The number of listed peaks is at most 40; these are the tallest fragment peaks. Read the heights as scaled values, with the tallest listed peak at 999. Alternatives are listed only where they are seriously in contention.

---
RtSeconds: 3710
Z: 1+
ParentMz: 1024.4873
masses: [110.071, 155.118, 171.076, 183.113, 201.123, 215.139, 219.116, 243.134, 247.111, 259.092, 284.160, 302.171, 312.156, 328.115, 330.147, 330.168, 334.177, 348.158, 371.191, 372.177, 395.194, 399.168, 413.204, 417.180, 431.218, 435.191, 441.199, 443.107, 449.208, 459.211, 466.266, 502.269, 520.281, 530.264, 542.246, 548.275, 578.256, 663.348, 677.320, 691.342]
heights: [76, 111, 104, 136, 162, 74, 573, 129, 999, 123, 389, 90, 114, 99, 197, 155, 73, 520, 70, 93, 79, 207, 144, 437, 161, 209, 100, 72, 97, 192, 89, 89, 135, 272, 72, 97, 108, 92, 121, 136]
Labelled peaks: 247.111 b2, 219.116 a2, 348.158 b3, 417.180 b4-H2O, 284.160 b3-CH4SO, 530.264 b5-H2O, 435.191 b4, 459.211 y4-H2O, 201.123 y2-H2O, 330.168 y3-H2O, 183.113 b2-CH4SO, 520.281 a5, 243.134 int LE, 259.092 int EE, 677.320 b6, 548.275 b5, 372.177 int LEE, 302.171 int TSL, 215.139 int LE-CO, 371.191 b4-CH4SO
Suggested sequence: M(ox)VTSLEESL (99%)
Mods: oxidation on M1
Monoisotopic mass: 1023.4794 Da
Precursor mass error: +0.6 ppm
Matched intensity: 69%
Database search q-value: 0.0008
Species: Homo sapiens
Order not shown by the fragments: M1-V2, E7-L9

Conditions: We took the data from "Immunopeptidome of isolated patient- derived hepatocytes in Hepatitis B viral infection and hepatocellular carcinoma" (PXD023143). Sample origin: Homo sapiens. The study maps HLA class I peptides presented by primary hepatocytes isolated from liver tissue of patients with HBV infection and/or hepatocellular carcinoma, to find HBV-derived and tumour-associated antigen peptides for immunotherapy. Hepatocytes from tumour-free and tumour tissues were isolated without perfusion, HLA-I complexes were immunoprecipitated, and the eluted peptides were identified by LC-MS/MS. Protease: none. Mass spectrometer: Orbitrap Fusion Lumos. Fragmentation method: HCD.